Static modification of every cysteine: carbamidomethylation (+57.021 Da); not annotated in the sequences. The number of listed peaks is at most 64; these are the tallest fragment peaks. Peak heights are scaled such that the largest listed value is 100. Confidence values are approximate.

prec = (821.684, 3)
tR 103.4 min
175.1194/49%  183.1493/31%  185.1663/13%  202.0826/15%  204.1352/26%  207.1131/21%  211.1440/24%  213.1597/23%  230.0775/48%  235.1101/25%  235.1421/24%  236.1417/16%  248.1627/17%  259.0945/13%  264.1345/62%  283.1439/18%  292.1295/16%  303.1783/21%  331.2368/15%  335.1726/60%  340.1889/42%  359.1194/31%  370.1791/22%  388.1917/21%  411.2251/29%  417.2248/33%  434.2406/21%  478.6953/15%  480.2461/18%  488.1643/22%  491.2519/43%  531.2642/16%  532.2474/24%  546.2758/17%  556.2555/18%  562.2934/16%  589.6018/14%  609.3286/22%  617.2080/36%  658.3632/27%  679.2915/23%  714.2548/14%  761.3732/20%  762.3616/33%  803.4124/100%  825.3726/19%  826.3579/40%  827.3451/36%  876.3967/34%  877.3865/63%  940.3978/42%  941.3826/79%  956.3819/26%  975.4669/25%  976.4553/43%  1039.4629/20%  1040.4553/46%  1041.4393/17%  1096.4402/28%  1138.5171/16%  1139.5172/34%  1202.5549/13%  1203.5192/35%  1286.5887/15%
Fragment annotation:
175.12,y_1
230.08,b_2
940.40,y_7
340.19,internal EPL
617.21,b_5
827.35,b_7
876.40,y_7-CH4SO
417.22,y_3
359.12,b_3
411.23,internal PLEA
1096.44,b_10-H2O
956.38,b_8
975.47,y_8-CH4SO
488.16,b_4
303.18,y_2
761.37,y_6-CH4SO
1039.46,y_8
825.37,y_6
531.26,y_4
202.08,a_2
714.25,b_6
Candidates, best first:
1. NDEEEPLEASFYVDFM[+15.9949]NNQR	99%
PTMs: oxidation on M16
Molecular formula: C105H151N27O40S
Intensity explained: 33%
Cleavages seen: 14 of 19
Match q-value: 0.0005

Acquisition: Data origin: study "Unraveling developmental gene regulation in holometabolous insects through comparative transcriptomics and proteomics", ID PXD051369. Derived from Bombyx mori. The peptides result from digestion with trypsin. Acquisition: HCD on Orbitrap Exploris 480.